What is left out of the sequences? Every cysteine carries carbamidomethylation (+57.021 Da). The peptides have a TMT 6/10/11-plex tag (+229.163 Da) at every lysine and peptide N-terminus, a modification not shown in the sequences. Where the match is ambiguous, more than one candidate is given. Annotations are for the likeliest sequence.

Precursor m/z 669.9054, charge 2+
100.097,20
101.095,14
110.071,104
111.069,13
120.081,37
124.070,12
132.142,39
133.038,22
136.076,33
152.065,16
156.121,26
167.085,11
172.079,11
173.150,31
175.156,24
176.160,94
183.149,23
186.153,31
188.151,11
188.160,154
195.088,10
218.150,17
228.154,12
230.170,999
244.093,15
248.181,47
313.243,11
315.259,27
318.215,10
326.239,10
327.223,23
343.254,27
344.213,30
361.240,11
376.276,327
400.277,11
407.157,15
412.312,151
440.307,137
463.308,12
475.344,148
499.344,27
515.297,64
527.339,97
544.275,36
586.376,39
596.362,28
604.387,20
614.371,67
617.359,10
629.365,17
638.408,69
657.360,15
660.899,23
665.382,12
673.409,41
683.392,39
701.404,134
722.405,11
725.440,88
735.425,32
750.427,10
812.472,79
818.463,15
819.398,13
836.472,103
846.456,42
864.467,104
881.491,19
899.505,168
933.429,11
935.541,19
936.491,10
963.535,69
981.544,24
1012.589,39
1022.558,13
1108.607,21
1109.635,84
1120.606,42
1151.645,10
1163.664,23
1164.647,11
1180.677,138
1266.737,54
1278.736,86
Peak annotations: 230.170 = intact tag; 376.276 = y(1); 899.505 = y(6); 412.312 = a(2); 475.344 = y(2); 440.307 = b(2); 701.404 = b(5); 864.467 = b(6); 836.472 = a(6); 527.339 = b(3); 725.440 = y(4); 812.472 = y(5); 963.535 = b(7); 638.408 = y(3); 614.371 = b(4); 846.456 = b(6)-H2O; 673.409 = a(5); 683.392 = b(5)-H2O; 1012.589 = y(7); 586.376 = a(4); 136.076 = Imm-Y; 596.362 = b(4)-H2O; 499.344 = a(3); 660.899 = precursor-H2O++; 327.223 = b(1); 935.541 = a(7); 881.491 = y(6)-H2O
Hits:
  PISSSYVK (near certain)
Molecular formula: C56[13C]8H105N11[15N]2O17
Theoretical neutral mass: 1337.7960 Da
Error: +0.1 ppm
Backbone bonds with an ion: 7 of 7
Observed mass: 1337.796 Da
Residues whose order the peaks leave open: none

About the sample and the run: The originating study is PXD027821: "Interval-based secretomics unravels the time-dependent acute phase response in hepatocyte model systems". Derived from Homo sapiens. Secretomes dried, processed by SP3, digested with trypsin/LysC, TMT-labelled, pooled, high-pH reversed-phase fractionated into 8 fractions; nanoLC C18 50 cm, DDA on Q Exactive Plus or Orbitrap Fusion Lumos. The sample: material: secretome (cell culture supernatant). The protease used was trypsin.